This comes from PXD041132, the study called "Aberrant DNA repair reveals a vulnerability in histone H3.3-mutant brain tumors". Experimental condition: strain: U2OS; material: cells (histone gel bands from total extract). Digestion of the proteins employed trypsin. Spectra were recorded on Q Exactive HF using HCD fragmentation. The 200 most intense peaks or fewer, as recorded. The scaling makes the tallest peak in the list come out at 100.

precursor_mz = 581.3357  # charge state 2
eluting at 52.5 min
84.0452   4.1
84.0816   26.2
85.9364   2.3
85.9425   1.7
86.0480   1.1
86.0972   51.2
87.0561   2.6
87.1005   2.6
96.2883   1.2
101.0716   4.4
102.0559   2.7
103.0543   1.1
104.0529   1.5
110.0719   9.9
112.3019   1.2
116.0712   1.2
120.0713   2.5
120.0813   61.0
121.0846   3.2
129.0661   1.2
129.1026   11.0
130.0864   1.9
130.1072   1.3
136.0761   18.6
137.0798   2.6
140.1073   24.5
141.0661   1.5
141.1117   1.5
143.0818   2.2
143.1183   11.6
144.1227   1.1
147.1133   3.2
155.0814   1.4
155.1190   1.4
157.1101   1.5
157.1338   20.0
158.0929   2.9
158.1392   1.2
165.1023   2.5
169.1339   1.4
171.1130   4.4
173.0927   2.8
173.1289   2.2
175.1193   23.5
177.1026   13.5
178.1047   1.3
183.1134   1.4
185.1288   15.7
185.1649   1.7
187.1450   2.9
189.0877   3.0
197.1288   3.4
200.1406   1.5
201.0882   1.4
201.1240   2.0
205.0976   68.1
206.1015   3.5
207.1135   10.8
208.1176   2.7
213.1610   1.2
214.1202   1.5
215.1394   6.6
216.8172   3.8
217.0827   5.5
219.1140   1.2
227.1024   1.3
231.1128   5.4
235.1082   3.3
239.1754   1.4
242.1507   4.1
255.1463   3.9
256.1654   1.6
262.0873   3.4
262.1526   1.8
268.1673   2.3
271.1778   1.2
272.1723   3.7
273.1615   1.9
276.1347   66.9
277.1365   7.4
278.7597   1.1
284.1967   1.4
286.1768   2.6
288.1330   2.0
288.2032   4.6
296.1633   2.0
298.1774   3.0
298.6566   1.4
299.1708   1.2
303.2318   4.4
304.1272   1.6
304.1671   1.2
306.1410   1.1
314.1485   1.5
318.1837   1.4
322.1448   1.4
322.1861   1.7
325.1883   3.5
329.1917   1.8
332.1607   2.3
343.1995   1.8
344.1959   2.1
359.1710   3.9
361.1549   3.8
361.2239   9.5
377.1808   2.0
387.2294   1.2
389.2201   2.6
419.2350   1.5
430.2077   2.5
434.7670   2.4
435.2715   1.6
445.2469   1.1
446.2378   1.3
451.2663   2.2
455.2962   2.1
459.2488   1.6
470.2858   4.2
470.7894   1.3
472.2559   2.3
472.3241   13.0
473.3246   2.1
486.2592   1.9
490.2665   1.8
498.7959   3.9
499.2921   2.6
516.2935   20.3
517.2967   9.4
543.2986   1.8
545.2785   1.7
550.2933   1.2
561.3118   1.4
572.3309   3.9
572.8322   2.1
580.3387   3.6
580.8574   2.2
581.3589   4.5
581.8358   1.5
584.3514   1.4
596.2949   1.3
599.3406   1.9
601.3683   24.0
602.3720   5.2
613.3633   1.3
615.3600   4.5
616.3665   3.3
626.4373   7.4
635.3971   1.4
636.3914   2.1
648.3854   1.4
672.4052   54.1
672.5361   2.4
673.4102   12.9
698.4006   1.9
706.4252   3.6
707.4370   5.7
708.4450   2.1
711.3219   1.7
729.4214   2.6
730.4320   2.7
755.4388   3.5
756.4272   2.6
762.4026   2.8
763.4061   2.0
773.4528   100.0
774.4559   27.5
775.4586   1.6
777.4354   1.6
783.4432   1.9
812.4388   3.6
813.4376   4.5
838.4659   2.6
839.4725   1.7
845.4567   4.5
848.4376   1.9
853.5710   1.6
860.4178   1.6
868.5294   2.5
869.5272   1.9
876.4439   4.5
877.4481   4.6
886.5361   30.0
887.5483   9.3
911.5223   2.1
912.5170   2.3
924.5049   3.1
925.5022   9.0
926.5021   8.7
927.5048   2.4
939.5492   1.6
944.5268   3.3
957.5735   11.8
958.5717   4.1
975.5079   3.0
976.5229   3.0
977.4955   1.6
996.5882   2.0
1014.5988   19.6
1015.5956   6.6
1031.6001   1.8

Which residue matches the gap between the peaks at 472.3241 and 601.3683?
Gap 129.0442: glutamate (E), residue mass 129.0426.

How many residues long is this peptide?
A total of 10 residues.

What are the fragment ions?
y1 +R 175.1193
y2 +L 288.2032
y3 +K[+56.0262] 472.3241
y4 +E 601.3683
y5 +A 672.4052
y6 +T 773.4528
y6²⁺ 387.2294
y7 +L 886.5361
y8 +A 957.5735
y9 +G 1014.5988
b2 +FG 205.0976
b3 +A 276.1347
b4 +L 389.2201
b5 +T 490.2665
y1-H2O 157.1101
y1-NH3 158.0929
y2-NH3 271.1778
y3-NH3 455.2962
y6-H2O 755.4388
y6-NH3 756.4272
y7-H2O 868.5294
y7-H2O²⁺ 434.7670
y8-H2O²⁺ 470.2858
y9-H2O 996.5882
y9-H2O²⁺ 498.7959
b5-H2O 472.2559
b6-H2O 543.2986
a2 177.1026
a4 361.2239
parent-H2O²⁺ 572.3309
GA-CO internal 101.0716
GA internal 129.0661
TA-H2O internal 155.0814
AL-CO internal 157.1338
TA internal 173.0927
AL internal 185.1288
LT-CO internal 187.1450
LT-H2O internal 197.1288
AE internal 201.0882
LT internal 215.1394
GAL internal 242.1507
ALT-H2O internal 268.1673
ALT internal 286.1768
GALT internal 343.1995
TAEK[+56.0262] internal 486.2592
imm(E-H2O) 84.0452
imm(L/I) 86.0972
imm(E) 102.0559
imm(F) 120.0813
imm(L/I) M+1 87.1005
imm(F) M+1 121.0846
AL-CO internal M+1 158.1392
a2 M+1 178.1047
b2 M+1 206.1015
b3 M+1 277.1365
y7-H2O²⁺ M+1 435.2715
y8-H2O²⁺ M+1 470.7894
y3 M+1 473.3246
parent-H2O²⁺ M+1 572.8322
y4 M+1 602.3720
y5 M+1 673.4102
y6 M+1 774.4559
y6 M+2 775.4586
y7-H2O M+1 869.5272
y8 M+1 958.5717
y9 M+1 1015.5956

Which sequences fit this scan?
FGALTAEK[+56.0262]LR
Est. probability: 90%
Also possible: n/a

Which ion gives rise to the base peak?
The ion observed at m/z 773.4528 is y6. It represents the last 6 residues (TAEKLR), charge 1+.

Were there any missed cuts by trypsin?
None were missed.

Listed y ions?
y1, y2, y3, y4, y5, y6, y7, y8 and y9.